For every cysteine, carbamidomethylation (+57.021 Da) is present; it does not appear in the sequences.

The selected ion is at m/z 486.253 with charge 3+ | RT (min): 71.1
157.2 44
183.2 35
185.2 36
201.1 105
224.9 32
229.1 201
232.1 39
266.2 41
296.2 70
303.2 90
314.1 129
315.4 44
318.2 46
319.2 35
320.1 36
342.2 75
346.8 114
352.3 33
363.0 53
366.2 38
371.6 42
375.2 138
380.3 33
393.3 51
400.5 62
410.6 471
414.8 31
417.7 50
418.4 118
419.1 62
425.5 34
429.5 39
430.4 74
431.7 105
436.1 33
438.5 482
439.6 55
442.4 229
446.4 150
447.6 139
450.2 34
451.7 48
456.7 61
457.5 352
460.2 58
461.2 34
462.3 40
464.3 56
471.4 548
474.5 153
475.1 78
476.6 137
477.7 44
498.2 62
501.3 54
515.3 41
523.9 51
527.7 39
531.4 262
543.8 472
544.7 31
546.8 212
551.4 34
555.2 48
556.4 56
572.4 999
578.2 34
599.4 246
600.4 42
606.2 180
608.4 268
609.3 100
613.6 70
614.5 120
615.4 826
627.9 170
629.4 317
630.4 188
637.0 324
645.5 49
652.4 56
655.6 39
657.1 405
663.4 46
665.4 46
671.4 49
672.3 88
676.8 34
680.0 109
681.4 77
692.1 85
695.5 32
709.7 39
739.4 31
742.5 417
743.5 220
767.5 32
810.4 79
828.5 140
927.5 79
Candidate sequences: unknown

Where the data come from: The sample analysed here came from Canis lupus familiaris. Sample details: strain: MDCK; material: extracellular vesicles from conditioned medium; medium: MEM with 5% exosome-depleted FBS; extract: ultracentrifugation pellet, tryptic digest. The digestion used trypsin. Source instrument: LTQ Orbitrap Elite. Expect fragment mass errors of up to 0.5 m/z.